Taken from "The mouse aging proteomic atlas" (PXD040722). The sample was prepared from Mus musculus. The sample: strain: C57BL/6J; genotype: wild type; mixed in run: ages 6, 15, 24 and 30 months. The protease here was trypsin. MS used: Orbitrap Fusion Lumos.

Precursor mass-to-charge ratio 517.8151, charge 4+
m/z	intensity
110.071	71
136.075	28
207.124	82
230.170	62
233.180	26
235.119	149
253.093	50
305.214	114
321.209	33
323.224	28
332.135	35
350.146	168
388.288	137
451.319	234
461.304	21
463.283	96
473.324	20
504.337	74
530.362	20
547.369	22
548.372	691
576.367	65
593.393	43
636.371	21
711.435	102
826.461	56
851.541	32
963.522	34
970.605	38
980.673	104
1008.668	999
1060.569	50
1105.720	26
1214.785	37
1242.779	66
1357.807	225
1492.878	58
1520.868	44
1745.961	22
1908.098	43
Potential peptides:
1. (tmtpro)-GTLK(tmtpro)PHDYPK(tmtpro) (99%)
Molecular formula: C77[13C]21H157N17[15N]6O24
Species: Mus musculus
Labelled peaks:
110.071	imm H
136.075	imm Y
207.124	internal PH-CO
235.119	internal PH
253.093	internal HD
305.214	intact tag
350.146	internal PHD
451.319	y1+
463.283	b2+
530.362	y2-H2O+
548.372	y2+
576.367	b3+
711.435	y3+
826.461	y4+
963.522	y5+
980.673	a4+
1008.668	b4+
1060.569	y6+
1105.720	b5+
1214.785	a6+
1242.779	b6+
1357.807	b7+
1492.878	y7+
1520.868	b8+